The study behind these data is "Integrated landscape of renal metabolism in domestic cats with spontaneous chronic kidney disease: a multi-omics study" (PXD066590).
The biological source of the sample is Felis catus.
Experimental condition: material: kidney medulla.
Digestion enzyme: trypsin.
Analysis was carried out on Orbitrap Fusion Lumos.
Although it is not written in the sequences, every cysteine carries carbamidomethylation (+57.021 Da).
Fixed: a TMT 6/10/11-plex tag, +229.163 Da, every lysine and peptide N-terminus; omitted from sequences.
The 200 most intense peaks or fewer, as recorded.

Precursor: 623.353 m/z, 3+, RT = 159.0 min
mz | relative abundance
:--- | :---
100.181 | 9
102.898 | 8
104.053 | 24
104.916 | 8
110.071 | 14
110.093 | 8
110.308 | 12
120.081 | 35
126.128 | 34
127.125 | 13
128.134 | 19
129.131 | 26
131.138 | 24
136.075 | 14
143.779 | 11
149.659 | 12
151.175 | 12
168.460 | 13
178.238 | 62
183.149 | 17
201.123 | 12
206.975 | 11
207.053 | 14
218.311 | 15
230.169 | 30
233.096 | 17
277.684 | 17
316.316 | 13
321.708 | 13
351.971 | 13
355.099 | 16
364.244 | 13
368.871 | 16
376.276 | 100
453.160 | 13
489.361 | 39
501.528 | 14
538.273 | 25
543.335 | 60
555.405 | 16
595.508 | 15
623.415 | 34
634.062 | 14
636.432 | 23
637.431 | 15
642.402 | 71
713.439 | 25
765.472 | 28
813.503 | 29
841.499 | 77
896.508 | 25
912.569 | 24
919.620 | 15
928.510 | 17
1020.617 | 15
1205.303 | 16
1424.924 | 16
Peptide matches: {"AELVAQMMEFIK": "secure, 99%"}
Modifications: only the fixed ones
Elemental formula: C79[13C]8H144N16[15N]2O22S2
Calculated mass: 1867.0353 Da
Protein match: Maestro heat like repeat family member 1 (MROH1, A0ABI7VTE4)
Observed mass: 1867.037 Da
Order not shown by the fragments: A1-L3
Fragment assignments: imm(M) = 104.053, imm(F) = 120.081, tag reporter = 126.128, tag reporter = 127.125, tag reporter = 128.134, tag reporter = 129.131, tag reporter = 131.138, tag ion = 230.169, y1 = 376.276, y2 = 489.361, b3 = 543.335, y3 = 636.432, y3+i = 637.431, b4 = 642.402, b5 = 713.439, y4 = 765.472, a6 = 813.503, b6 = 841.499, y5 = 896.508